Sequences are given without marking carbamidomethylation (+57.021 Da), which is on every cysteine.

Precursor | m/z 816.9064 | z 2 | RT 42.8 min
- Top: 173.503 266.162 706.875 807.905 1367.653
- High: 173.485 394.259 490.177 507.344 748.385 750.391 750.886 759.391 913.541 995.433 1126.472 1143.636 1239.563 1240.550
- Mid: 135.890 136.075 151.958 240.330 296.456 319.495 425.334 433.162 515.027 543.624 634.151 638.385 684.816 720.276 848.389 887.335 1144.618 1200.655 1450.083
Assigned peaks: {"y_12": 1367.653, "b_2": 266.162, "b_12^2": 706.875, "prec-H2O^2": 807.905, "y_11": 1239.563, "y_13^2": 748.385, "b_13^2 13C": 750.886, "y_10": 1126.472, "b_13^2": 750.391, "b_9": 1143.636, "y_9": 995.433, "b_4": 507.344, "b_7": 913.541, "b_3": 394.259, "y_5": 490.177, "b_5": 638.385, "b_10": 1200.655, "y_7": 720.276, "y_4": 433.162}
ID: HKKLMFKTEGPDSD [confident]
PTMs: none | Precursor mass error: +0.3 ppm | Backbone bonds with an ion: 10 of 13 | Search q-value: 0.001 | Source protein: Cellular tumor antigen p53 (TP53, P04637) | Stretches of unproven order: F6-K7, T8-E9, P11-D12

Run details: Derived from Homo sapiens. Conditions of this sample: material: recombinant acetylated p53 with Sirt1; genotype: p53 wild type (tetrameric), acetylated by p300; treatment: Sirt1 deacetylation with NAD+; time: 0 min after Sirt1 addition; extract: ArgC digest. Fragmentation used: HCD.